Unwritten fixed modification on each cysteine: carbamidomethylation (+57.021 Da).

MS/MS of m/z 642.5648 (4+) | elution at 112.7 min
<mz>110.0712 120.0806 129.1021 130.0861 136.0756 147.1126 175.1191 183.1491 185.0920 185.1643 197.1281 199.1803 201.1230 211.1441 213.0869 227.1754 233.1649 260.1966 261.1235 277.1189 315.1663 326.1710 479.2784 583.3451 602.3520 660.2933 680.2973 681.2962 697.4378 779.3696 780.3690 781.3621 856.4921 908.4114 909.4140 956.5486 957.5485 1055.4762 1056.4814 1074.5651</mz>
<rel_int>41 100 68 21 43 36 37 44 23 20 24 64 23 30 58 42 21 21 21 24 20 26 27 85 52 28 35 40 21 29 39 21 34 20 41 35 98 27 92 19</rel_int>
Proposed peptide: FNDEHIPDSPYLVPVIAPSDDAR
Conf.: 0.60
Other candidates: -
Fragment annotation: 110.0712 is imm(H); 120.0806 is imm(F); 136.0756 is imm(Y); 175.1191 is y1; 660.2933 is y6
Probably mixed in: ILFEVFDENR (2+, m/z 641.33): 227.1754 is b2; 602.3520 is b5; 680.2973 is y5; 779.3696 is y6; 908.4114 is y7; 1055.4762 is y8

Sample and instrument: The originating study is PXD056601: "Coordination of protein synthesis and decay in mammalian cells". The analysed material came from Mus musculus. Cleavage enzyme: trypsin. Fragmentation by HCD; spectra measured on Orbitrap Exploris 480.